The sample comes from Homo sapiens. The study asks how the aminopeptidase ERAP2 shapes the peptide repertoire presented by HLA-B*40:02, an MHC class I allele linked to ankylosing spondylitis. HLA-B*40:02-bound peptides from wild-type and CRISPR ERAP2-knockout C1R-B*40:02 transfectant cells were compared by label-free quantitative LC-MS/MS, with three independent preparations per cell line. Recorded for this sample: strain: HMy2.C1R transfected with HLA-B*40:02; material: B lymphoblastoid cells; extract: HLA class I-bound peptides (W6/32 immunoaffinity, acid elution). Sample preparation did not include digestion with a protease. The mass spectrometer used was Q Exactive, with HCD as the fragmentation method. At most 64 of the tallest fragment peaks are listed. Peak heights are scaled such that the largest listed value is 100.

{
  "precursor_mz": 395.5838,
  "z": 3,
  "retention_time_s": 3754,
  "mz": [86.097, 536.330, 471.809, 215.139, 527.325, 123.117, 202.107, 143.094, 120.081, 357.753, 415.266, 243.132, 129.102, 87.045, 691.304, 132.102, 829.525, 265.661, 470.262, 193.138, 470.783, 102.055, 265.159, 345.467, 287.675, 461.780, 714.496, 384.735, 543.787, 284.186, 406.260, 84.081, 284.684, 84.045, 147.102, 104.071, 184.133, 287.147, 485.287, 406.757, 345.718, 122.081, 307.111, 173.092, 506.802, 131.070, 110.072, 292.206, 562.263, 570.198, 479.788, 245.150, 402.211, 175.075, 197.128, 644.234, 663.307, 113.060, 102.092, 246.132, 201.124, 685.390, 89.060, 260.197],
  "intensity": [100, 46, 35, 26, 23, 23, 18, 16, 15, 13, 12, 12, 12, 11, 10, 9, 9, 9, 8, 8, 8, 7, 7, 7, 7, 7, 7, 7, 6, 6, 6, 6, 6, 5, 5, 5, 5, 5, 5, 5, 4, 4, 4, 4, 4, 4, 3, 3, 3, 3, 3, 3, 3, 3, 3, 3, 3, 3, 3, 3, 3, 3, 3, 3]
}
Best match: IELDGKRIKL, 99%
Mods: none
Molecular formula: C53H97N15O15
Monoisotopic mass: 1183.7289 Da
Cleavages seen: 6 of 9
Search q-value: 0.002
Protein: Ras-related protein Rab-8A (RAB8A, P61006)
Location: 50-59
Precursor neutral mass: 1183.730 Da
Order taken from the database: G5-I8
Peaks accounted for: y(1) 132.102; y(2) 260.197; y(6) 714.496; y(6)++ 357.753; y(7) 829.525; y(7)++ 415.266; y(8)++ 471.809; y(9)++ 536.330; b(2) 243.132; b(9)++ 527.325; y(7)-H2O++ 406.260; y(7)-NH3++ 406.757; a(2) 215.139; immonium E-H2O 84.045; immonium K-NH3 84.081; immonium L/I 86.097; immonium E 102.055